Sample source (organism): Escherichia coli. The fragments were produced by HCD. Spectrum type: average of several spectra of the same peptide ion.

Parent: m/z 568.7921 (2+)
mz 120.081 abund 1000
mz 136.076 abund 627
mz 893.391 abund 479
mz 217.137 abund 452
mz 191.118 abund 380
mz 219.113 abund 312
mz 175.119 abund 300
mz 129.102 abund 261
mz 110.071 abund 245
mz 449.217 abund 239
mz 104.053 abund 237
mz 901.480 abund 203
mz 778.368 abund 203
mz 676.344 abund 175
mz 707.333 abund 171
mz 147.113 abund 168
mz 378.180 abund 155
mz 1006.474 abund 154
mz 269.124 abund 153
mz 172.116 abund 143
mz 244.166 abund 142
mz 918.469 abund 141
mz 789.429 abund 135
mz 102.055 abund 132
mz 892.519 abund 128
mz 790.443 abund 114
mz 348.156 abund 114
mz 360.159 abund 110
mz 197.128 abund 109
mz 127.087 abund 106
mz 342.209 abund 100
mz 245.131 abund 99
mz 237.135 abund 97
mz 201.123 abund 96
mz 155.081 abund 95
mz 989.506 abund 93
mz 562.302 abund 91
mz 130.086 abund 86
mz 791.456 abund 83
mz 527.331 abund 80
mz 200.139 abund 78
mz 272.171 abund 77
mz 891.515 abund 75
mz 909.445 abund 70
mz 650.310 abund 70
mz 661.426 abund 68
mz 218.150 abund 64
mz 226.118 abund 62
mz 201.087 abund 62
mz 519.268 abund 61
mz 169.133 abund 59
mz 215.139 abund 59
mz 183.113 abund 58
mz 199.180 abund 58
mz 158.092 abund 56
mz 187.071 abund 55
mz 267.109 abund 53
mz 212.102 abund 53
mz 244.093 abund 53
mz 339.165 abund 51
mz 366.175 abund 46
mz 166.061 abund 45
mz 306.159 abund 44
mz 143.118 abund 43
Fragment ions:
m/z 147.113: y1
m/z 218.150: y2
m/z 378.180: y3
m/z 449.217: y4
m/z 562.302: y5
m/z 676.344: y6
m/z 789.429: y7
m/z 918.469: y8
m/z 989.506: y9
m/z 219.113: b2
m/z 348.156: b3
m/z 129.102: y1-H2O
m/z 130.086: y1-NH3
m/z 200.139: y2-H2O
m/z 201.123: y2-NH3
m/z 191.118: a2
m/z 102.055: immonium E
m/z 120.081: immonium F
m/z 790.443: y7 M+1
m/z 791.456: y7 M+2
Peptide call: FAELNIAC(+57.02)AK (99%)
Modified residues: carbamidomethylation on C8
Elemental formula: C50H81N13O15S
Monoisotopic mass: 1135.5696 Da
Bonds covered: 9 of 9
Source protein: L-carnitine CoA-transferase (caiB, P31572)
Protein positions: 312-321